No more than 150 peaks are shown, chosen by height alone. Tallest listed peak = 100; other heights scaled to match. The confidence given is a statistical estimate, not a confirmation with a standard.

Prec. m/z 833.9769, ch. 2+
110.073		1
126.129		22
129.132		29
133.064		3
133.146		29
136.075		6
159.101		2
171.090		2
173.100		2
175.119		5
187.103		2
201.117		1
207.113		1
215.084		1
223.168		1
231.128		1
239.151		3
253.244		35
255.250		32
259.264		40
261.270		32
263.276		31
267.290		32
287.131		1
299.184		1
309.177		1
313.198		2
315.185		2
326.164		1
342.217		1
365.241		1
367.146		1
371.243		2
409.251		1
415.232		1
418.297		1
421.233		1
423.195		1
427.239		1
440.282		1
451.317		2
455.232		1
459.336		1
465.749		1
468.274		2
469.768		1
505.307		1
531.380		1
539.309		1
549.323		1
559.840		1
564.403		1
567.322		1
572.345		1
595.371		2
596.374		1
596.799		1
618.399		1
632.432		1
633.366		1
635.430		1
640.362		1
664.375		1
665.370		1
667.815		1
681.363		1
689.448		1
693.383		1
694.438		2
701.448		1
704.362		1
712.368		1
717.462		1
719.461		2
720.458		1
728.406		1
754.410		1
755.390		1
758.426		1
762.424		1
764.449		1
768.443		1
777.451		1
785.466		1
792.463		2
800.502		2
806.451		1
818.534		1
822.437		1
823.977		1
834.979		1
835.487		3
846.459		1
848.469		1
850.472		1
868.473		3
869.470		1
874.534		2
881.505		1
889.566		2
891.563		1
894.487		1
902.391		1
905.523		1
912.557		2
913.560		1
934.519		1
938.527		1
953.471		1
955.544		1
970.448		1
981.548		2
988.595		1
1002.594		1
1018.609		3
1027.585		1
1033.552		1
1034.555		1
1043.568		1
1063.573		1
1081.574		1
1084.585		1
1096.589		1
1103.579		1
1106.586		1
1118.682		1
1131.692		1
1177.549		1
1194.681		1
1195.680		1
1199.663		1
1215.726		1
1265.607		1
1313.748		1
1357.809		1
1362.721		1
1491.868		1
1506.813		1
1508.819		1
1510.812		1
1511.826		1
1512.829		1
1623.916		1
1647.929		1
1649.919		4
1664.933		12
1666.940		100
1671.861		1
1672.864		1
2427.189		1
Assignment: [+304.2071]-YATDLLNVALNR
Probability correct: 0.90
Other contenders: none found
Calculated monoisotopic mass: 1665.9375 Da | Precursor error: +1.1 ppm | Share of listed intensity explained: 39% | Bonds covered: 9 of 11 | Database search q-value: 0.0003
Marked peaks: 175.119 is y(1); 572.345 is y(5); 912.557 is y(8); 1027.585 is y(9); 1199.663 is y(11); 468.274 is b(1); 539.309 is b(2); 640.362 is b(3); 755.390 is b(4); 868.473 is b(5); 981.548 is b(6); 1194.681 is b(8); 850.472 is b(5)-H2O; 440.282 is a(1); 1666.940 is precursor; 136.075 is imm. Y; 126.129 is tag reporter; 129.132 is tag reporter; 133.146 is tag reporter; 869.470 is b(5) 13C; 913.560 is y(8) 13C

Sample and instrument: Sample species: Cricetulus griseus. Recorded for this sample: run type: fraction series; strain: CHO-K1 GS; material: cells; extract: tryptic peptides, high pH reversed-phase fraction; fraction: fraction 3. Cleaved with trypsin. The mass spectrometer used for acquisition was timsTOF Pro.